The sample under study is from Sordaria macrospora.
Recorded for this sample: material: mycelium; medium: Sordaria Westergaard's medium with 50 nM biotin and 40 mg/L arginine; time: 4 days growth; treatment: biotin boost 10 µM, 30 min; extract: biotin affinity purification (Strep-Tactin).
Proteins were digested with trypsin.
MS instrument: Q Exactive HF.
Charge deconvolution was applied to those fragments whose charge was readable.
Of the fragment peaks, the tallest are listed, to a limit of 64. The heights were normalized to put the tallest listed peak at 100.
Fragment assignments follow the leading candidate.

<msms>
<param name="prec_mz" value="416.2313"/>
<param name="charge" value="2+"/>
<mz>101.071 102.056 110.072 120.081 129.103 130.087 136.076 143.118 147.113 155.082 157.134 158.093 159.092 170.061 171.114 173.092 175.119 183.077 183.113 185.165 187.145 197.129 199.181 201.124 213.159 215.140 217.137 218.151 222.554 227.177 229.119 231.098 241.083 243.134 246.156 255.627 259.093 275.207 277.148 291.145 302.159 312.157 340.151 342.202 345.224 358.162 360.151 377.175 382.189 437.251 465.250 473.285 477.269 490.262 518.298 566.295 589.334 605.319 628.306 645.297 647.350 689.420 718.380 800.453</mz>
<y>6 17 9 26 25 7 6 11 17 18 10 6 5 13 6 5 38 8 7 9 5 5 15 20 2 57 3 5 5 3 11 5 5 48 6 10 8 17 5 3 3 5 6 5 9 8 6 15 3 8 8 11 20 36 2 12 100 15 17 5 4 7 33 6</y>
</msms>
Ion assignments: 175.119 is y(1) +R; 377.175 is y(3) +SD; 490.262 is y(4) +I; 589.334 is y(5) +V; 718.380 is y(6) +E; 243.134 is b(2) +LE; 342.202 is b(3) +V; 158.093 is y(1)-NH3; 360.151 is y(3)-NH3; 215.140 is a(2); 183.113 is int. IS-H2O; 185.165 is int. VI-CO; 201.124 is int. IS; 213.159 is int. VI; 229.119 is int. EV; 102.056 is imm(E)
Suggested sequence: LEVISDR [very high, 98%]
Modified residues: none; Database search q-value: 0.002; Taxon: Sordaria macrospora